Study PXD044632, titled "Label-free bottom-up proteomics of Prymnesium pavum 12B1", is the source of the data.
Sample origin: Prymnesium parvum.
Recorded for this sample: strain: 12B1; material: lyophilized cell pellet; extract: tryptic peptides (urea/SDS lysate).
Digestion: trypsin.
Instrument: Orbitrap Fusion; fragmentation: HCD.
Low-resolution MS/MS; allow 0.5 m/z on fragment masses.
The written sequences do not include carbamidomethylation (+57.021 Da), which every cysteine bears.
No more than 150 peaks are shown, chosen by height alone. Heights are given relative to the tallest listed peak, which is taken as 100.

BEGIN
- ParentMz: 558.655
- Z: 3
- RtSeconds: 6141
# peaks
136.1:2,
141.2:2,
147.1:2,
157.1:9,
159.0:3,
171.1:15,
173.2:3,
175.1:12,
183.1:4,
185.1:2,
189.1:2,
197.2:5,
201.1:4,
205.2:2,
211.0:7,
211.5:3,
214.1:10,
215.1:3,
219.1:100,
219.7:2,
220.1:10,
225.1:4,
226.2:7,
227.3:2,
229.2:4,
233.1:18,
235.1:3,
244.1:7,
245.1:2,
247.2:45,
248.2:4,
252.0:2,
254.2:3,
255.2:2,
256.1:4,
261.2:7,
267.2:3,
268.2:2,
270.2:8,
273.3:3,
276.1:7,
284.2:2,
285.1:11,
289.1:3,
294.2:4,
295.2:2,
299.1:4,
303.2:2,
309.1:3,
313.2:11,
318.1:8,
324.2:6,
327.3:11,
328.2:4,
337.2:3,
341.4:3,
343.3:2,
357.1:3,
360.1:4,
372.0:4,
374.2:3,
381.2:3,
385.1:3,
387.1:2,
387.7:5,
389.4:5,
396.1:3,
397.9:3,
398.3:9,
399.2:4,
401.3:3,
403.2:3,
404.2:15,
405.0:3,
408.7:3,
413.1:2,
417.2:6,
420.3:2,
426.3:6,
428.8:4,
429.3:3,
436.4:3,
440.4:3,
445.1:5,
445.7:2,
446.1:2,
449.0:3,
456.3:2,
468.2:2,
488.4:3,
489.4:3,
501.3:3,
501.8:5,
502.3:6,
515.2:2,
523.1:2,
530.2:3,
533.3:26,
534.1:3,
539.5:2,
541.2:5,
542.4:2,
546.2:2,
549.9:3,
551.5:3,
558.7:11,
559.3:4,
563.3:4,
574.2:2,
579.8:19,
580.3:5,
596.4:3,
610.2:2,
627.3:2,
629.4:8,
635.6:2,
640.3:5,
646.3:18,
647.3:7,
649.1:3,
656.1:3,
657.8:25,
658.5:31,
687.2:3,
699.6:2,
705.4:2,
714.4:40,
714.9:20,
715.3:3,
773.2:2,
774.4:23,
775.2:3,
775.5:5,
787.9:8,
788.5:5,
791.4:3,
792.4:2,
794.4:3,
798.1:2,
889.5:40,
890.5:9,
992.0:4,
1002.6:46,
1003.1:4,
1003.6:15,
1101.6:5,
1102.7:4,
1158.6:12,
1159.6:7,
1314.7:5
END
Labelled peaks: 175.1 y1 +R, 276.1 y2 +T, 404.2 y3 +Q, 533.3 y4 +E, 646.3 y5 +L, 774.4 y6 +K, 889.5 y7 +D, 1002.6 y8 +L, 1101.6 y9 +V, 1158.6 y10 +G, 579.8 y10^2, 629.4 y11^2 +V, 1314.7 y12 +G, 657.8 y12^2, 714.4 y13^2 +L, 787.9 y14^2 +F, 247.2 b2 +VF, 417.2 b4 +LG, 157.1 y1-H2O, 219.1 a2, 405.0 y3 M+1, 534.1 y4 M+1, 647.3 y5 M+1, 890.5 y7 M+1, 1102.7 y9 M+1, 1159.6 y10 M+1
Candidate sequences: {"VFLGVGVLDKLEQTR": "99%"}
Modified residues: none
Intensity explained: 48%
From protein: Uncharacterized protein (AB1Y20_009519, A0AB34K4G8)
Position in protein: 660-674
Species: Prymnesium parvum
Residues whose order the peaks leave open: none